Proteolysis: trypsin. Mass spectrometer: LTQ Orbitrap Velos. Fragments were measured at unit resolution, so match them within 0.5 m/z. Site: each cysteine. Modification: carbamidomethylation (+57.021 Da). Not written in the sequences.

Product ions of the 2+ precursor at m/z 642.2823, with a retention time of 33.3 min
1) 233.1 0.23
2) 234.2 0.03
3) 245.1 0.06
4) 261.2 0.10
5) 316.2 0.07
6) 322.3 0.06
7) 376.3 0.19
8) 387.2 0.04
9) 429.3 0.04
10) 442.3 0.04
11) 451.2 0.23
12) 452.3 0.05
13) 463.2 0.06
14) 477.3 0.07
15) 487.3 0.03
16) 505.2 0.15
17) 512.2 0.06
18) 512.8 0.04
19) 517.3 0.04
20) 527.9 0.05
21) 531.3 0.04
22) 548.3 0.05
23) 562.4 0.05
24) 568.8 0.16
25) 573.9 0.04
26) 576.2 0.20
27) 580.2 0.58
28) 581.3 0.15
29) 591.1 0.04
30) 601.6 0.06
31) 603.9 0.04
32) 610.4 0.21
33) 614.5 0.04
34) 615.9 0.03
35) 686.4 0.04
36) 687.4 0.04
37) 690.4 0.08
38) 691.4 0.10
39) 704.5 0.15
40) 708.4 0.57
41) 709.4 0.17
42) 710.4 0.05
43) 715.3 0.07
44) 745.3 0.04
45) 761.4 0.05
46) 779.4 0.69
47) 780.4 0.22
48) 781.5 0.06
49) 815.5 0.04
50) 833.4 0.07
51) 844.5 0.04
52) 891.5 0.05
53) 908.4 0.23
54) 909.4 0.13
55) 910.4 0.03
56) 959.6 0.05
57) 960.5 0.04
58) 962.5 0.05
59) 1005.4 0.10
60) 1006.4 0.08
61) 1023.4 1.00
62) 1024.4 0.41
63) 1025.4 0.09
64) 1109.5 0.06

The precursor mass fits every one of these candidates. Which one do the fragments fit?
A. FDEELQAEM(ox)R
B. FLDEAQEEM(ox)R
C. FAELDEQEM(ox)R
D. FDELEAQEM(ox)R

Answer: B
b and y ions matched to peaks: 6 for A, 17 for B, 8 for C and 8 for D.

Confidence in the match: confident
Ions assigned:
* 1023.4 = y8
* 779.4 = y6
* 580.2 = y4
* 708.4 = y5
* 1024.4 = y8 isotope
* 451.2 = y3
* 908.4 = y7
* 233.1 = a2
* 780.4 = y6 isotope
* 576.2 = b5
* 376.3 = b3
* 709.4 = y5 isotope
* 568.8 = y9(2+)
* 581.3 = y4 isotope
* 505.2 = b4
* 704.5 = b6
* 909.4 = y7 isotope
* 261.2 = b2
* 1005.4 = y8-H2O
* 833.4 = b7
* 477.3 = a4
* 1109.5 = b9
* 512.2 = y8(2+)
* 322.3 = y2
* 452.3 = y3 isotope
* 962.5 = b8
* 548.3 = a5
* 761.4 = y6-H2O
* 687.4 = b6-NH3
* 686.4 = b6-H2O
* 487.3 = b4-H2O